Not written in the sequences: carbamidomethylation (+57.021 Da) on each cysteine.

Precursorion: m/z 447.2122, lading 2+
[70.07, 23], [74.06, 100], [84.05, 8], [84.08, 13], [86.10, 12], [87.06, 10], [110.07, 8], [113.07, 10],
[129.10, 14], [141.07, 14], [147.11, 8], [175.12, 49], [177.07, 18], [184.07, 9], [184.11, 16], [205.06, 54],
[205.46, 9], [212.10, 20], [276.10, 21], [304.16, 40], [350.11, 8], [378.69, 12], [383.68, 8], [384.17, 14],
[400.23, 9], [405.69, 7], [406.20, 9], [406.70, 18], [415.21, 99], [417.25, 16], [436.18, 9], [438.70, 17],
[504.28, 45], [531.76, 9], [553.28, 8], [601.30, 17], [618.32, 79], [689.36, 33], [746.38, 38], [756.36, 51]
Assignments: 415.21 prec-CH4SO²⁺, 618.32 y5, 205.06 b2, 175.12 y1, 504.28 y4, 304.16 y2, 746.38 y7, 689.36 y6, 276.10 b3, 212.10 b3-CH4SO, 177.07 a2, 601.30 y5-NH3, 438.70 prec-NH3²⁺, 417.25 y3, 141.07 b2-CH4SO, 86.10 imm. L/I, 87.06 imm. N, 84.05 imm. E-H2O
Candidate: M[Oxidation]GANSLER
P(correct): 99%
Precursor error: +2.9 ppm | Bond coverage: 7 of 7 | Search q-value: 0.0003 | Protein match: Heterogeneous nuclear ribonucleoprotein M (HNRNPM, P52272)

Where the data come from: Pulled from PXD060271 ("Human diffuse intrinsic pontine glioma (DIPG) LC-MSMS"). Origin (species): Homo sapiens. Digestion: trypsin. The peptide ions were fragmented by HCD; the mass spectrometer was Q Exactive HF.